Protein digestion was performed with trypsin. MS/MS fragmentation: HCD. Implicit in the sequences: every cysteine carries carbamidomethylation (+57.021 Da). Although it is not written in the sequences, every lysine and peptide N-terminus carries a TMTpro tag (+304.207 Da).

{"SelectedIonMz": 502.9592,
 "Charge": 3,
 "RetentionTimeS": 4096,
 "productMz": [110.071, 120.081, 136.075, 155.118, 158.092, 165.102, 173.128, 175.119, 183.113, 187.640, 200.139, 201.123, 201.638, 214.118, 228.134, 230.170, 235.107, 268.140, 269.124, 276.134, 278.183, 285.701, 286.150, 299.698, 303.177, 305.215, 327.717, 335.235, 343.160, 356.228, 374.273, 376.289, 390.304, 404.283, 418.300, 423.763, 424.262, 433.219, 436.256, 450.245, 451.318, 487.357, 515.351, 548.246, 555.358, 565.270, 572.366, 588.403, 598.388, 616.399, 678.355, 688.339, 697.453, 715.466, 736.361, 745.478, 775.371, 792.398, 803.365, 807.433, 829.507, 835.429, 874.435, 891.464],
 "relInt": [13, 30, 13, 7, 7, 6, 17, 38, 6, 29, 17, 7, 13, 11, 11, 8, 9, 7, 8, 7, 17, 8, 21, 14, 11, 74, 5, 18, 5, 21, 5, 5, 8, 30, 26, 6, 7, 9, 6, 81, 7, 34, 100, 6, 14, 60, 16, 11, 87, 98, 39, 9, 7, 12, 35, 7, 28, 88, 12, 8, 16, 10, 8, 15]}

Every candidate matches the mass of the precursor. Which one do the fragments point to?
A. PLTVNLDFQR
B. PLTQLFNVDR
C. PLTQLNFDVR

Pick A, PLTVNLDFQR.

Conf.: confident
Peak labels: 120.081 Imm-F, 158.092 y1-NH3, 173.128 int. TV-CO, 175.119 y1, 183.113 int. TV-H2O, 200.139 int. NL-CO, 201.123 int. TV, 214.118 int. VN, 228.134 int. NL, 276.134 int. FQ, 286.150 y2-NH3, 303.177 y2, 305.215 whole tag, 343.160 int. NLD, 374.273 a1, 433.219 y3-NH3, 450.245 y3, 487.357 a2, 515.351 b2, 548.246 y4-NH3, 565.270 y4, 588.403 a3, 598.388 b3-H2O, 616.399 b3, 678.355 y5, 697.453 b4-H2O, 715.466 b4, 775.371 y6-NH3, 792.398 y6, 829.507 b5, 874.435 y7-NH3, 891.464 y7